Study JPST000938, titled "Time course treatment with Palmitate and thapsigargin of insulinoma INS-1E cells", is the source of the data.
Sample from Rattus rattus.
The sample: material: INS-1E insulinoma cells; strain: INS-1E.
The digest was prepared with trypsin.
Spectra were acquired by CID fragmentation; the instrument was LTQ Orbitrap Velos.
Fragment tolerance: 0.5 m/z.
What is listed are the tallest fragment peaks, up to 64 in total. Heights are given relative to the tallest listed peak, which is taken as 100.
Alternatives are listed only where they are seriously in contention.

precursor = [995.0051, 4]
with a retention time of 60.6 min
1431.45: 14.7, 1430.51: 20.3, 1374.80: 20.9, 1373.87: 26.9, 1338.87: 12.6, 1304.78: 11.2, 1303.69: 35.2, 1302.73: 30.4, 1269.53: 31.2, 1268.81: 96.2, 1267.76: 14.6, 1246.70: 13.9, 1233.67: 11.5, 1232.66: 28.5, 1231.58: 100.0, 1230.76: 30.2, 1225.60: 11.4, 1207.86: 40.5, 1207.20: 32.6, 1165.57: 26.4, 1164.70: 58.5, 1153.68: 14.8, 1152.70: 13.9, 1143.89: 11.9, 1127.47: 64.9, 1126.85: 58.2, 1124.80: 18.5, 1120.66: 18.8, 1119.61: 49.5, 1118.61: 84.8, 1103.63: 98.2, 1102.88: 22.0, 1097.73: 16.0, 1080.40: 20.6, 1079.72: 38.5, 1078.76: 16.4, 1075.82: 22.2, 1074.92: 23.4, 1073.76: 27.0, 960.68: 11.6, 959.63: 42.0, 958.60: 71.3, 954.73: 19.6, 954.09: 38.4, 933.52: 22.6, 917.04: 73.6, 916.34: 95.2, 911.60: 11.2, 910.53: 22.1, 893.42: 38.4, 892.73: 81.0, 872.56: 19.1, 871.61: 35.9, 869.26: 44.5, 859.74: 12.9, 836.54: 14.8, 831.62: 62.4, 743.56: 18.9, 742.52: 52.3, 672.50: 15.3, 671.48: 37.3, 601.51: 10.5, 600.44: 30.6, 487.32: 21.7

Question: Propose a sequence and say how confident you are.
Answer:
#1 (itraq8)-LADDVDLEQVANETHGHVGADLAALC(cam)SEAALQAIR (confident, 99%)

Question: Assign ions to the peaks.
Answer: 487.32: y4 | 600.44: y5 | 671.48: y6 | 742.52: y7 | 871.61: y8 | 958.60: y9 | 1118.61: y10 | 1231.58: y11 | 1302.73: y12 | 933.52: b6 | 1303.69: b9 | 1124.80: b18++ | 916.34: b24+++ | 1430.51: b25++ | 954.09: b25+++ | 1126.85: b30+++ | 1207.20: b32+++ | 1230.76: b33+++ | 1373.87: y13 or b24++ | 601.51: y5 isotope | 672.50: y6 isotope | 743.56: y7 isotope | 872.56: y8 isotope | 959.63: y9 isotope | 1119.61: y10 isotope | 1232.66: y11 isotope | 1304.78: b9 isotope

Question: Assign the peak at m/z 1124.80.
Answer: The signal at m/z 1124.80 corresponds to b18++, namely the first 18 residues (LADDVDLEQVANETHGHV), charge 2+.

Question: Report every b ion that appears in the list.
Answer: b6, b9, b18, b24, b25, b30, b32 and b33.

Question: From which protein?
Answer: Transitional endoplasmic reticulum ATPase (Vcp, P46462, Rattus norvegicus), residues 390 to 424.

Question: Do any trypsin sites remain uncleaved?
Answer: Count: 0.